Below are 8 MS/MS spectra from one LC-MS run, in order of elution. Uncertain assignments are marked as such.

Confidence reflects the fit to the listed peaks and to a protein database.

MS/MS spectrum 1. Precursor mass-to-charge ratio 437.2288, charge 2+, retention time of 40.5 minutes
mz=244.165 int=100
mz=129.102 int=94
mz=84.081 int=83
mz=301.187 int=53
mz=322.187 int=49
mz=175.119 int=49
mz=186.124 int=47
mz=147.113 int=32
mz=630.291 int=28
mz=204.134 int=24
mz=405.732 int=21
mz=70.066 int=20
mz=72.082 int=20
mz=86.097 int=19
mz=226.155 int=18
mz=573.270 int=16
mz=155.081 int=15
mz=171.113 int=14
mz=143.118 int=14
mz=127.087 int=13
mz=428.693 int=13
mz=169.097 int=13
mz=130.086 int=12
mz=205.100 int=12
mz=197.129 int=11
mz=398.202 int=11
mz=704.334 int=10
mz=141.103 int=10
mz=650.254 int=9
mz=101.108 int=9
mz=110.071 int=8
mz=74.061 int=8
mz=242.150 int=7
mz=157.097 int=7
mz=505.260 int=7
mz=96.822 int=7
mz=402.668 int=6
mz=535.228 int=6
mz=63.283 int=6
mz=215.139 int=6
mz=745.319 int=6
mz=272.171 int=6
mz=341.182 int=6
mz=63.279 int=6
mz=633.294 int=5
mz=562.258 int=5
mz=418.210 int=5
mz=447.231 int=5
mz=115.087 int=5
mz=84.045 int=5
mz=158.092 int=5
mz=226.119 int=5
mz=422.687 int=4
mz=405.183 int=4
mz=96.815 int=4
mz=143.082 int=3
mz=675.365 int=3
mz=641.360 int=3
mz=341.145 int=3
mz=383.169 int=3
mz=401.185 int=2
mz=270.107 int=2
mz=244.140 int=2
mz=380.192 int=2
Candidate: TMK(+57.02)PDPK (less likely, 35%); alternatively (+57.02)-TMKPDPK (less likely, 10%)
Measured neutral mass: 872.443 Da
Peak identities (top candidate):
ion	m/z
immonium P	70.07
a1	74.06
immonium K-NH3	84.08
immonium K	101.11
y1-H2O	129.10
y1-NH3	130.09
y1	147.11
a2	205.10
y2-H2O	226.16
y2	244.17
y3-H2O	341.18
internal K(+57.02)PD	398.20
b3-NH3	401.19
b3	418.21
b5	630.29
y5	641.36

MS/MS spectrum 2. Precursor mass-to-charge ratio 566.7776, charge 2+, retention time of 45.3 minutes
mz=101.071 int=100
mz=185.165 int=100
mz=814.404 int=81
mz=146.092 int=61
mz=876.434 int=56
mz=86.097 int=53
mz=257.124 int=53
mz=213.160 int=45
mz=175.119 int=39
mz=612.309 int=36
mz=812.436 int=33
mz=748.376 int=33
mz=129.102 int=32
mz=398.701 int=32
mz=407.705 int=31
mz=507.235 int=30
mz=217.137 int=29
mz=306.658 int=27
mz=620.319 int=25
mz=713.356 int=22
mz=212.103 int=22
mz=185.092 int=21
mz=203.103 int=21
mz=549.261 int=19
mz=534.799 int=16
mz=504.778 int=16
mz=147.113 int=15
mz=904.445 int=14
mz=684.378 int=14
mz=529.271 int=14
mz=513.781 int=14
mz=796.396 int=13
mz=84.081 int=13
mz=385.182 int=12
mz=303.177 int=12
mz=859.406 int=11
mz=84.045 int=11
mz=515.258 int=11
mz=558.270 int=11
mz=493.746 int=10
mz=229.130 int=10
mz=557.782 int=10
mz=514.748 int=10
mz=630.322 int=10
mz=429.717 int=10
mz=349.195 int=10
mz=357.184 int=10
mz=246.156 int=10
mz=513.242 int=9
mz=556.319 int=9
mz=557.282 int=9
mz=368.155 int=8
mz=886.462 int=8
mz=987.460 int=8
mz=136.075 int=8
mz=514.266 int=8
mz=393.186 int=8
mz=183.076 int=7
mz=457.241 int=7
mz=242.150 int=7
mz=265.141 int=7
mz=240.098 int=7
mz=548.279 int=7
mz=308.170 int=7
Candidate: (+57.02)-AQQQLNM(+15.99)AR (more likely than not, 70%)
Measured neutral mass: 1131.541 Da
Peak identities:
ion	m/z
immonium Q-NH3	84.05
immonium L/I	86.10
a1	101.07
y1	175.12
a2	229.13
b2-NH3	240.10
y2	246.16
b2	257.12
a3	357.18
b3-NH3	368.16
b3	385.18
y4	507.24
b4	513.24
y5-CH4SO	556.32
prec-NH3++	558.27
y5	620.32
y6-CH4SO	684.38
y6	748.38
y7-CH4SO	812.44
y7-NH3	859.41
y7	876.43
y8-NH3	987.46

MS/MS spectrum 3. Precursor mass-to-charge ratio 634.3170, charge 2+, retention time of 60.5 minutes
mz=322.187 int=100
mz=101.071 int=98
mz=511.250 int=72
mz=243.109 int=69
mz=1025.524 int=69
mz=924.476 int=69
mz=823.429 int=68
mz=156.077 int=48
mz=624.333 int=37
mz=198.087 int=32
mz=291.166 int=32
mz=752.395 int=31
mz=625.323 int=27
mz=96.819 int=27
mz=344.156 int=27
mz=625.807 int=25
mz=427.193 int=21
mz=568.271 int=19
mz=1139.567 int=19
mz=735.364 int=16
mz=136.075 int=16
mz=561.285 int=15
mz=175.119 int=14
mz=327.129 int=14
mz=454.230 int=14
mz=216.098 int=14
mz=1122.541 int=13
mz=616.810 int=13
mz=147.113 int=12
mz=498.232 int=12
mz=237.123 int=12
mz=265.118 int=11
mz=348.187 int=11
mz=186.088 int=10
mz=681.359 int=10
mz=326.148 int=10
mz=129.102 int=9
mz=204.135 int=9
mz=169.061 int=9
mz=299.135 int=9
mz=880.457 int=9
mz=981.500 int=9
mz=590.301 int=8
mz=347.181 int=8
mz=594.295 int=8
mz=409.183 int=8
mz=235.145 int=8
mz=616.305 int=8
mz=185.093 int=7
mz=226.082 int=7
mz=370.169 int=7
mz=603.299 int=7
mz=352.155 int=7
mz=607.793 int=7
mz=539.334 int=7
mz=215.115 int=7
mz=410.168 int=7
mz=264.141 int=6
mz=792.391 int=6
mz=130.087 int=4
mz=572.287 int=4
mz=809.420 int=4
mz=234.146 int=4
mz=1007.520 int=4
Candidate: (+57.02)-ANTTAQIGYGSK (more likely than not, 80%)
Measured neutral mass: 1266.619 Da
Peak identities:
ion	m/z
a1	101.07
y1-H2O	129.10
y1-NH3	130.09
immonium Y	136.08
y1	147.11
internal NT-H2O	198.09
a2	215.12
internal NT	216.10
b2-NH3	226.08
y2	234.15
b2	243.11
y3	291.17
b3-H2O	326.15
b3-NH3	327.13
b3	344.16
b4-H2O	427.19
y4	454.23
b5-H2O	498.23
y5	511.25
y11-H2O++	561.29
y6	624.33
prec-NH3++	625.81
y7-NH3	735.36
y7	752.40
y8	823.43
y9	924.48
y10-H2O	1007.52
y10	1025.52
y11-NH3	1122.54
y11	1139.57

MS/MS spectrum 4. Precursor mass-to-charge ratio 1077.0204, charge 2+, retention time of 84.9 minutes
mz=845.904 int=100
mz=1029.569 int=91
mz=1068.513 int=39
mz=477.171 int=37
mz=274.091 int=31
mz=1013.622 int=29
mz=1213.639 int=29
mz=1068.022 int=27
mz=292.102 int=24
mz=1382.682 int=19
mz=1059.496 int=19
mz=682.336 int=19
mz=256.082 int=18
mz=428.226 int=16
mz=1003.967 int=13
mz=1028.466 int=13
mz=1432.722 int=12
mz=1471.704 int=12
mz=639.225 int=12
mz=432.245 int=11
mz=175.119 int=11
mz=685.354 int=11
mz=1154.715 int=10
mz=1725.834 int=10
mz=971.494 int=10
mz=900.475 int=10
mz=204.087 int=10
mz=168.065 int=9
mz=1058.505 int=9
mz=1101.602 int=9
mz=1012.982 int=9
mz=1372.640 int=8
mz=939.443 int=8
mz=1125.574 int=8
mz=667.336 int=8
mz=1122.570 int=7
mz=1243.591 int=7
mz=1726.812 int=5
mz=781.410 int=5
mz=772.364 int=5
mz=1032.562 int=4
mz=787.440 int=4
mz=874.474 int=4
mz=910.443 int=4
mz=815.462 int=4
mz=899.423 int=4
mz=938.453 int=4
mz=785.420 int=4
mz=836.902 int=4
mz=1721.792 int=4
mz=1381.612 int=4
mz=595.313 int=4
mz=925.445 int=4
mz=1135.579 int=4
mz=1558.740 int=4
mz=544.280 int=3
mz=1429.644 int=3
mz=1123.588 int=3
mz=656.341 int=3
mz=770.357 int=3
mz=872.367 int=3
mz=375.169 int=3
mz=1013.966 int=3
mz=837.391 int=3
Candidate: (+57.02)-RVDEVNEESKEVSYGVEK (about even, 50%); alternatively RVD(+57.02)EVNEESKEVSYGVEK (less likely, 15%)
Measured neutral mass: 2152.026 Da
Peak identities (top candidate):
ion	m/z
b3	428.23
y4	432.25
y5	595.31
b5	656.34
y6	682.34
y7	781.41
b7	899.42
y8	910.44
b16++	939.44
b17++	1003.97
b8	1028.47
prec-H2O++	1068.02
prec-NH3++	1068.51
y10	1125.57
b10	1243.59
b11	1372.64
b12	1471.70
b13	1558.74
b14	1721.79
y15	1725.83

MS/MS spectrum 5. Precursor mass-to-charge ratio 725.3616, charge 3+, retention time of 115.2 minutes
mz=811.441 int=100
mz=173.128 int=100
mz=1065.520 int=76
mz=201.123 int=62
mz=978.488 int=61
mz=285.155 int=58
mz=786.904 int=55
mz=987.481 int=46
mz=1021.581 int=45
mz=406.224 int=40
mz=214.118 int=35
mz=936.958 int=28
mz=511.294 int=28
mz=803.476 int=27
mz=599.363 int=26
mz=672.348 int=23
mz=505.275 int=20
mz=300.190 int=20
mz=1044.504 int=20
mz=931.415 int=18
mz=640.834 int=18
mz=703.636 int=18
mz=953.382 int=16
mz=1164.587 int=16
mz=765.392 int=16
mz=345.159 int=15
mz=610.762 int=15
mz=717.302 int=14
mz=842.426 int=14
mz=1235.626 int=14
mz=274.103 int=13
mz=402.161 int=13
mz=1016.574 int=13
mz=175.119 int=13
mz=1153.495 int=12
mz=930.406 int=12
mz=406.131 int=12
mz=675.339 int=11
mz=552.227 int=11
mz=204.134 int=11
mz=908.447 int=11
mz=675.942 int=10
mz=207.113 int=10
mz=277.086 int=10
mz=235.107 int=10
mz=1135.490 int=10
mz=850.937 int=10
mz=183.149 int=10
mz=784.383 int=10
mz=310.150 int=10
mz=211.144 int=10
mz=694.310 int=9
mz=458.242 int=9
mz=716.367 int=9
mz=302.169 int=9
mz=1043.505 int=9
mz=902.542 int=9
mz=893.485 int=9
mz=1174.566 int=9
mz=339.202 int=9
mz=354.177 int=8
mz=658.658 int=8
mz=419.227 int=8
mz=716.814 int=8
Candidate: no confident match
Measured neutral mass: 2173.063 Da

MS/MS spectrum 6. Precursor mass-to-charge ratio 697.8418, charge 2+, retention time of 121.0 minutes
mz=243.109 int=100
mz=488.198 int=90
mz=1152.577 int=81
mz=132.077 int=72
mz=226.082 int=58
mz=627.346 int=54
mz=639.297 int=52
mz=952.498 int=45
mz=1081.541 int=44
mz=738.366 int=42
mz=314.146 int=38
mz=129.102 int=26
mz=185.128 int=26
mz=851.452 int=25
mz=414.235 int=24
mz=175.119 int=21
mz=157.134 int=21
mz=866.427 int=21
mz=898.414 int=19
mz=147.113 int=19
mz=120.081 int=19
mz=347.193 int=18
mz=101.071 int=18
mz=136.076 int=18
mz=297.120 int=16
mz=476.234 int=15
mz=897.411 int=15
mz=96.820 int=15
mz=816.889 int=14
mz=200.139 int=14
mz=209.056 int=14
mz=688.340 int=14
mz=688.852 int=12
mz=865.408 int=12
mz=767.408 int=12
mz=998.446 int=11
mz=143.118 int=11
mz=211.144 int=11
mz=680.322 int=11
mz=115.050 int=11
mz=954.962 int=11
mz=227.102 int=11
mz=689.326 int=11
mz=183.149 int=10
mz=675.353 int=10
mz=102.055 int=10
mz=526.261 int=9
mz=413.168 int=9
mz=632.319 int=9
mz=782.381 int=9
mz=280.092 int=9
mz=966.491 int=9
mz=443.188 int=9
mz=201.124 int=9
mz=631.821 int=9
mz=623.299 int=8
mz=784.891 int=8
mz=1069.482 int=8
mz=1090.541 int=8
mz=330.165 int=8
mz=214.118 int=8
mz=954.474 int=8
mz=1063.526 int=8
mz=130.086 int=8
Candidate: NQAETLVYQ(+0.98)AEK (almost certain, 99%)
Matched intensity: 50%
Cleavages seen: 9 of 11
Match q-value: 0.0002
Measured neutral mass: 1393.669 Da
Peak identities:
ion	m/z
immonium Q	101.07
immonium E	102.06
y1-H2O	129.10
y1-NH3	130.09
immonium Y	136.08
y1	147.11
b2-NH3	226.08
b2	243.11
b3-NH3	297.12
b3	314.15
y3-NH3	330.17
y3	347.19
b4	443.19
y4	476.23
y11-H2O++	631.82
y11-H2O++ 13C	632.32
y5	639.30
prec-NH3++	689.33
y6	738.37
y7	851.45
y8	952.50
y9-H2O	1063.53
y9	1081.54
y10	1152.58

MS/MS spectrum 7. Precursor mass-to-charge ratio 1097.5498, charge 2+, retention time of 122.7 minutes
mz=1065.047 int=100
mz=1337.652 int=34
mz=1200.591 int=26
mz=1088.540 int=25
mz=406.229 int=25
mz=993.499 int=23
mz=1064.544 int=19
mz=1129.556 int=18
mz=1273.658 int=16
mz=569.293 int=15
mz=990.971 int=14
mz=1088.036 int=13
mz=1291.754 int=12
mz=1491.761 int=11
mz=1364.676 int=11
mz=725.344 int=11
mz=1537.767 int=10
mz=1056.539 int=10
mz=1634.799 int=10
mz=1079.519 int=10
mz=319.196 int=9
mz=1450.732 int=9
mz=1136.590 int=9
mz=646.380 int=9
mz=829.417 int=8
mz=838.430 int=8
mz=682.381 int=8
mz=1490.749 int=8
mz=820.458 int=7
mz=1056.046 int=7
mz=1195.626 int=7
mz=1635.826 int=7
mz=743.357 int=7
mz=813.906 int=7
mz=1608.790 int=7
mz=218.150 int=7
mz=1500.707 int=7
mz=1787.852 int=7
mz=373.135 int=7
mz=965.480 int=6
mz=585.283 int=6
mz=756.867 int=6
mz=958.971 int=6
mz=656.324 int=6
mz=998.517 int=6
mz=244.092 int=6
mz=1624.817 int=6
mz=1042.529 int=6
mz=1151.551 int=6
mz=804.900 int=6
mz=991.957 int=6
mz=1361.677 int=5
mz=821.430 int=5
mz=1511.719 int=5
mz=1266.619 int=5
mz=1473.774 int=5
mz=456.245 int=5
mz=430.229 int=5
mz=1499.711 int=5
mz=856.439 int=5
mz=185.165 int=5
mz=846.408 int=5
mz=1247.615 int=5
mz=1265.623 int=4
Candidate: IVNEEASLHASNVM(+15.99)LYSTAK isolated at M+1 (almost certain, 99%)
Matched intensity: 76%
Cleavages seen: 16 of 19
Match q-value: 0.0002
Measured neutral mass: 2193.085 Da (M+1 peak)
Peak identities:
ion	m/z
a2	185.17
y2	218.15
internal NE	244.09
y3	319.20
internal NEE	373.14
y4	406.23
b4	456.25
y5	569.29
b5	585.28
b6	656.32
y6	682.38
b7-H2O	725.34
b7	743.36
y15++	804.90
y7	829.42
b8-H2O	838.43
b8	856.44
y18-CH4SO++	958.97
y18++	990.97
b9	993.50
y9	1042.53
b10	1064.54
prec-CH4SO++	1065.05
prec-H2O++	1088.04
prec-NH3++	1088.54
y10	1129.56
y11-CH4SO	1136.59
y11	1200.59
b12-H2O	1247.62
b12	1265.62
b12 13C	1266.62
y12-CH4SO	1273.66
y12	1337.65
b13	1364.68
y13	1450.73
y14-CH4SO	1473.77
b14	1511.72
y14	1537.77
y15	1608.79
b15	1624.82
b16	1787.85

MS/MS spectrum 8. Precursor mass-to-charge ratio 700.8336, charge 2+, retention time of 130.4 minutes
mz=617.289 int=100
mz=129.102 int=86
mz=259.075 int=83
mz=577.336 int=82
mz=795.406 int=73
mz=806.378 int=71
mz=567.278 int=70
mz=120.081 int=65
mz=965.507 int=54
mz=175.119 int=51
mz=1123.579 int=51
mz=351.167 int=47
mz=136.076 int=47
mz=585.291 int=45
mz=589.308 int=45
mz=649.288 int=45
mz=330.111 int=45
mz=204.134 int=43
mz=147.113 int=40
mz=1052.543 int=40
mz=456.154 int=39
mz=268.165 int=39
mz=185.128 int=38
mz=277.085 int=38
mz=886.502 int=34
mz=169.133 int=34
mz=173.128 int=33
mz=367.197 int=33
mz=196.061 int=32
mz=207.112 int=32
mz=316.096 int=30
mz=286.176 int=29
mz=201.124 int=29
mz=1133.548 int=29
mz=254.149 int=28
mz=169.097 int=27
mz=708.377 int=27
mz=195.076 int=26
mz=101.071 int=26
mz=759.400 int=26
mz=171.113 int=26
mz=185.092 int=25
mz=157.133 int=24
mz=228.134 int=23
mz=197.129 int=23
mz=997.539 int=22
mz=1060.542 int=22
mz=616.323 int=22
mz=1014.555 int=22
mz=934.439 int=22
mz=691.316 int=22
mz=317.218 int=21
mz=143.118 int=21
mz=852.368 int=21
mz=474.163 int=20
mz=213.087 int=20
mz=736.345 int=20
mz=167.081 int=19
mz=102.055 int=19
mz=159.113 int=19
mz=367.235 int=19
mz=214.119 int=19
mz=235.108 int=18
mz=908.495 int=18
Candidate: EM(+15.99)ASGLSMPIGYK isolated at M+1 (almost certain, 99%)
Matched intensity: 35%
Cleavages seen: 9 of 12
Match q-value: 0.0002
Measured neutral mass: 1399.653 Da (M+1 peak)
Peak identities:
ion	m/z
a1	102.06
y1-H2O	129.10
immonium Y	136.08
y1	147.11
b2-CH4SO	213.09
b2-H2O	259.08
internal PIG	268.17
b2	277.09
b3-H2O	330.11
y3	367.20
b5-H2O	474.16
y5	577.34
y6	708.38
y7	795.41
y8	908.50
y9	965.51
y10	1052.54
y11	1123.58

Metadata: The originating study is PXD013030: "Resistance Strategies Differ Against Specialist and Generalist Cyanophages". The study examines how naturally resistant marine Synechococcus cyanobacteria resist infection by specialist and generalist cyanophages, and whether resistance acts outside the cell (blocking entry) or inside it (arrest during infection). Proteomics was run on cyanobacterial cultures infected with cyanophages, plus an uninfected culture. The sample: organism: Synechococcus; treatment: uninfected. Proteolysis was carried out with trypsin. Run on Q Exactive, fragmented with HCD.